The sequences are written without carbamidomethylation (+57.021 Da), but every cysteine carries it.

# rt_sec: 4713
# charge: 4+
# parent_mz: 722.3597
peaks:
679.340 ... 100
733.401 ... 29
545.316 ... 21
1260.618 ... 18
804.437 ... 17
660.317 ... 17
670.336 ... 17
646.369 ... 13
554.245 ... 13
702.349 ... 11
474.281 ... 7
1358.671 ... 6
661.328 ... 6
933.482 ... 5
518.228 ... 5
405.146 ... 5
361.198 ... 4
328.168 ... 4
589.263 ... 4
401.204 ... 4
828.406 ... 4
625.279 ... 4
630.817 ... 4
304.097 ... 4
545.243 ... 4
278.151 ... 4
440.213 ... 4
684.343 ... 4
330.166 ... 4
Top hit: GMDTLALPMVANFPAPPTEEASTAIWR (confidence 99%)
Chemical formula: C129H200N32O39S2; Calculated mass: 2885.4092 Da; Cleavages seen: 14 of 26; Organism: Caulobacter vibrioides; Precursor neutral mass: 2885.410 Da; Residues the ladder does not order: G1-D3, P8-A15, P17-E19, W26-R27
Fragment ions:
679.340	y12^2
733.401	y6
545.316	y4
1260.618	y11
804.437	y7
660.317	PMVANF internal
670.336	y12-H2O^2
646.369	y5
554.245	PPTEE internal
702.349	b7
474.281	y3
933.482	y8
518.228	b5
405.146	b4
361.198	y2
328.168	PMV internal
589.263	b6
401.204	DTLA internal
828.406	y15-NH3^2
625.279	PPTEEA internal
630.817	y11^2
304.097	b3
684.343	b7-H2O
330.166	DTL internal

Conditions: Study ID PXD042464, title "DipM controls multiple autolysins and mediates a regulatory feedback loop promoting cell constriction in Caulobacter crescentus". Sample organism: Caulobacter vibrioides. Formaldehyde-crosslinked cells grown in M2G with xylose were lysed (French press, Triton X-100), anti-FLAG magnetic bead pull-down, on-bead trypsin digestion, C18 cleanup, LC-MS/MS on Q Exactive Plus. Conditions of this sample: strain: NA1000 derivative; material: cells; extract: anti-FLAG co-immunoprecipitation after formaldehyde crosslinking. Cleavage enzyme: trypsin. Instrument: Q Exactive Plus (fragmentation by HCD).